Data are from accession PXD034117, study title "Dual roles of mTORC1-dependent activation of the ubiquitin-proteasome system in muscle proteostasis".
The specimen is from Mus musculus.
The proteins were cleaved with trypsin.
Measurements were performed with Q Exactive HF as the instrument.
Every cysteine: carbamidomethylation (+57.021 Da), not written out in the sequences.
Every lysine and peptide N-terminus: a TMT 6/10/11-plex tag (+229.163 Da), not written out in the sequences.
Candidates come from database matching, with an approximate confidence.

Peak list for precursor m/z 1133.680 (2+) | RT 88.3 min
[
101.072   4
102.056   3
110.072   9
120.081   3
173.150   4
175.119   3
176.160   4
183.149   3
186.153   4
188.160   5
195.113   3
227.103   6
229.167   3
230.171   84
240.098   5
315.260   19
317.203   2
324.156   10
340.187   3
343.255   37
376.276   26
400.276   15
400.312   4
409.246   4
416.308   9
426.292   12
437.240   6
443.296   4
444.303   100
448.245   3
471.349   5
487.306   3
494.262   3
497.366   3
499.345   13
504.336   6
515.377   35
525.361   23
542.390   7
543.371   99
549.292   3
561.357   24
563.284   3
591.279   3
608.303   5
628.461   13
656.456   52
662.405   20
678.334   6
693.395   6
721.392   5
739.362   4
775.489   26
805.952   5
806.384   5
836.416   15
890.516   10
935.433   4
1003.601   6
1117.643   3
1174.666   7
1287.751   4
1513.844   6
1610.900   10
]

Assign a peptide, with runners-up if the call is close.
{"LTVLPPELGNLDLTGQK": "99%"}

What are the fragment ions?
101.072  Q immonium
102.056  E immonium
195.113  int. PP
227.103  int. PE
230.171  whole tag
315.260  a1
324.156  int. PPE
340.187  int. PEL
343.255  b1
376.276  y1
416.308  a2
426.292  b2-H2O
437.240  int. LPPE
444.303  b2
487.306  y2-NH3
494.262  int. PPELG
504.336  y2
515.377  a3
525.361  b3-H2O
543.371  b3
561.357  y3
608.303  int. PPELGN
628.461  a4
656.456  b4
662.405  y4
775.489  y5
805.952  y13 2+
890.516  y6
1003.601  y7
1117.643  y8
1174.666  y9
1287.751  y10
1513.844  y12
1610.900  y13

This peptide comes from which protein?
Ras suppressor protein 1 (Rsu1, Q01730), residues 192 to 208.

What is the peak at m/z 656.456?
The identity of the m/z 656.456 peak is b4: the first 4 residues (LTVL), charge 1+.

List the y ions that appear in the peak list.
y1, y2, y3, y4, y5, y6, y7, y8, y9, y10, y12 and y13.

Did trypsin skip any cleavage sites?
Zero missed sites.